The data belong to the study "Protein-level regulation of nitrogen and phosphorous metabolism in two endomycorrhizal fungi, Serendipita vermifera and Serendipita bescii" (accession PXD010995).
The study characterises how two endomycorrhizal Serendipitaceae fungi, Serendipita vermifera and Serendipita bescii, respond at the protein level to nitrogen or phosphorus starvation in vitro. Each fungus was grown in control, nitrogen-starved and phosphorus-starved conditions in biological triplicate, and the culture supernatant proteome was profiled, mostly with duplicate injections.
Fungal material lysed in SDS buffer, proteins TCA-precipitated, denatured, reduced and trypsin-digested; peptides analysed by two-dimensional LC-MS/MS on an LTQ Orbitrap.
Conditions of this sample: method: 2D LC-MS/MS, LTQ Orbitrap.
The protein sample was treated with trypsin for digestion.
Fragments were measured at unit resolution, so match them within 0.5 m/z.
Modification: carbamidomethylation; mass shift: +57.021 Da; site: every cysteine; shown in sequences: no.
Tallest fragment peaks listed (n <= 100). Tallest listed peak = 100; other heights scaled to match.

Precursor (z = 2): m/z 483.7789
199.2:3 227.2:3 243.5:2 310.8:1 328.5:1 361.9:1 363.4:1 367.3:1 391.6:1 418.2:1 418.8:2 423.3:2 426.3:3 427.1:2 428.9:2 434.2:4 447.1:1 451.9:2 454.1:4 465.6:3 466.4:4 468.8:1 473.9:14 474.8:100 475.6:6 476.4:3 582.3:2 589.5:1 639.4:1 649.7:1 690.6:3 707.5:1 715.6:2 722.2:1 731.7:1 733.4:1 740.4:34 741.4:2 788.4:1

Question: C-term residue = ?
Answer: The residue is lysine (K).

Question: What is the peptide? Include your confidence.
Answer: LLTYLESK
Certainty: 0.99

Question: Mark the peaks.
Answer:
199.2 a2
227.2 b2
474.8 precursor-H2O++
740.4 y6
741.4 y6 isotope

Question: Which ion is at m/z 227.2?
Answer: m/z 227.2 is due to b2, that is, the first 2 residues (LL), charge 1+.